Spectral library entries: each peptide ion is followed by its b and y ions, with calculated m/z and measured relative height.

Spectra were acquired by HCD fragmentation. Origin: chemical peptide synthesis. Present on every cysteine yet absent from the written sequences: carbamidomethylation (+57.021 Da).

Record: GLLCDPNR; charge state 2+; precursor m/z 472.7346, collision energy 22
171.1128	23	b2
175.1190	2	y1
284.1969	22	b3
331.1398	9	y5(2+)
386.2146	32	y3
387.6818	92	y6(2+)
444.2275	8	b4
501.2416	33	y4
559.2545	5	b5
661.2722	100	y5
774.3563	50	y6

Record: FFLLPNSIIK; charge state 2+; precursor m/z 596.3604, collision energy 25
147.1128	2	y1
260.1969	1	y2
295.1441	73	b2
336.2080	3	y6(2+)
392.7500	1	y7(2+)
408.2282	56	b3
521.3123	7	b4
522.8262	3	y9(2+)
574.3559	1	y5
671.4086	100	y6
784.4927	38	y7
897.5768	69	y8
1044.6451	4	y9

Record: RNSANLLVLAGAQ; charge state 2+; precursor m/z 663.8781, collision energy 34
147.0764	100	y1
218.1135	26	y2
275.1350	12	y3
328.6774	10	b6(2+)
346.1721	10	y4
385.2194	14	b7(2+)
434.7536	20	b8(2+)
459.2562	6	y5
491.2956	9	b9(2+)
543.2634	4	b5
656.3475	15	b6
769.4315	30	b7
868.4999	48	b8
981.5840	16	b9
1052.6211	14	b10
1109.6426	16	b11
1180.6797	8	b12

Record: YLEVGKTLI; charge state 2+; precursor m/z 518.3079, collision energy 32
132.1019	59	y1
245.1860	10	y2
277.1547	100	b2
346.2336	4	y3
396.2185	17	b7(2+)
406.1973	35	b3
474.3286	15	y4
505.2657	4	b4
531.3501	57	y5
630.4185	52	y6
759.4611	59	y7
791.4298	12	b7
872.5452	15	y8
904.5139	3	b8

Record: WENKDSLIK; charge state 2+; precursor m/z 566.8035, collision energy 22
147.1128	100	y1
260.1969	31	y2
316.1292	77	b2
373.2809	3	y3
409.2425	38	y7(2+)
430.1721	8	b3
437.2087	4	b7(2+)
460.3130	54	y4
473.7638	22	y8(2+)
493.7507	6	b8(2+)
575.3399	22	y5
673.2940	44	b5
703.4349	13	y6
760.3260	3	b6
817.4778	96	y7
873.4101	32	b7
946.5204	22	y8
986.4942	62	b8

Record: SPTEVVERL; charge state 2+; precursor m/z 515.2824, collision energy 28
132.1019	3	y1
185.0921	37	b2
286.1397	13	b3
288.2030	9	y2
308.1949	2	y5(2+)
415.1823	22	b4
417.2456	22	y3
423.2400	7	y7(2+)
449.7351	14	b8(2+)
471.7664	84	y8(2+)
514.2507	14	b5
516.3140	77	y4
613.3192	4	b6
615.3824	93	y5
742.3618	1	b7
744.4250	70	y6
845.4727	100	y7
942.5255	4	y8

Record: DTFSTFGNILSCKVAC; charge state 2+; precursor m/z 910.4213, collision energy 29
179.0485	100	y1
217.0819	25	b2
250.0856	80	y2
349.1540	7	y3
364.1503	24	b3
451.1823	17	b4
477.2490	32	y4
552.2300	7	b5
634.8099	3	y11(2+)
637.2796	36	y5
685.3338	2	y12(2+)
699.2985	8	b6
724.3116	86	y6
728.8498	1	y13(2+)
756.3199	5	b7
785.8821	1	b14(2+)
802.3840	5	y14(2+)
821.4007	3	b15(2+)
837.3958	65	y7
870.3629	8	b8
950.4798	17	y8
983.4469	30	b9
1064.5227	13	y9
1096.5310	7	b10
1121.5442	52	y10
1183.5630	2	b11
1268.6125	30	y11
1369.6603	16	y12
1456.6923	14	y13
1471.6886	2	b13
1570.7570	15	b14
1603.7607	1	y14
1641.7941	7	b15

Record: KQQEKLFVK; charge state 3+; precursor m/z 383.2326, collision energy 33
147.1128	100	y1
246.1812	63	y2
257.1608	13	b2
378.2242	8	b6(2+)
385.2194	8	b3
393.2496	50	y3
451.7584	3	b7(2+)
501.2926	13	b8(2+)
506.3337	29	y4
514.2620	16	b4
634.4286	8	y5
642.3569	16	b5
755.4410	3	b6
763.4713	5	y6
902.5094	3	b7

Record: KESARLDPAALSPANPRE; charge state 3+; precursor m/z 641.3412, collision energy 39
148.0604	5	y1
258.1448	5	b2
286.6612	1	b5(2+)
304.1616	3	y2
342.1772	26	y6(2+)
343.2032	1	b6(2+)
385.6932	3	y7(2+)
400.7167	23	b7(2+)
401.2143	34	y3
449.2431	6	b8(2+)
484.7616	21	b9(2+)
515.2573	21	y4
520.2802	17	b10(2+)
572.3151	4	b5
576.8222	2	b11(2+)
586.2944	35	y5
683.3471	100	y6
770.3792	61	y7
800.4261	47	b7
832.9394	7	y16(2+)
883.4632	24	y8
897.4789	7	b8
954.5003	14	y9
968.5160	9	b9
1025.5375	4	y10
1039.5531	20	b10
1122.5902	18	y11
1152.6372	2	b11

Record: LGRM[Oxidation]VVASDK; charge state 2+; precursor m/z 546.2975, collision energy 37
147.1128	100	y1
171.1128	4	b2
262.1397	64	y2
327.2139	15	b3
349.1718	46	y3
420.2089	34	y4
519.2773	13	y5
573.3177	22	b5
672.3862	28	b6
743.4233	26	b7
830.4553	8	b8
945.4822	22	b9

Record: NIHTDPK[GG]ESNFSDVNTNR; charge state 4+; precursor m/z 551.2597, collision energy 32
175.1190	7	y1
228.1343	3	b2
289.1619	10	y2
302.1641	2	y5(2+)
365.1932	15	b3
390.2096	31	y3
460.7329	2	b7(2+)
466.2408	7	b4
504.2525	100	y4
525.2542	3	b8(2+)
568.7702	4	b9(2+)
577.2653	3	y10(2+)
581.2678	44	b5
603.3209	19	y5
625.7916	5	b10(2+)
678.3206	3	b6
699.3259	7	b11(2+)
718.3478	29	y6
800.3553	13	b13(2+)
805.3799	12	y7
920.4584	4	b7
1049.5011	6	b8
1136.5331	3	b9

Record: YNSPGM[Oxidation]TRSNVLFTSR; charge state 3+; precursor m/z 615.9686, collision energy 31
175.1190	2	y1
255.6372	1	y4(2+)
278.1135	44	b2
363.1987	5	y3
365.1456	13	b3
510.2671	14	y4
540.3015	3	y9(2+)
590.8253	7	y10(2+)
623.3511	11	y5
664.3430	9	y11(2+)
692.8537	25	y12(2+)
741.3801	100	y13(2+)
784.8961	86	y14(2+)
841.9176	25	y15(2+)

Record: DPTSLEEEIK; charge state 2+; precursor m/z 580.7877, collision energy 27
147.1128	17	y1
213.0870	34	b2
260.1969	22	y2
314.1347	33	b3
380.7080	4	y6(2+)
389.2395	6	y3
401.1667	8	b4
424.2240	2	y7(2+)
474.7478	9	y8(2+)
514.2507	8	b5
518.2820	19	y4
523.2742	50	y9(2+)
643.2933	6	b6
647.3246	50	y5
760.4087	55	y6
772.3359	4	b7
847.4407	100	y7
901.3785	8	b8
948.4884	67	y8
1014.4626	3	b9
1045.5411	2	y9

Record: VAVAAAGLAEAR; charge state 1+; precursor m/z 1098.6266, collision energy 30
171.1128	17	b2
246.1561	42	y2
270.1812	33	b3
341.2183	30	b4
412.2554	64	b5
446.2358	15	y4
483.2926	100	b6
653.3981	68	b8
687.3784	31	y7
758.4155	29	y8
829.4526	29	y9
853.4778	26	b10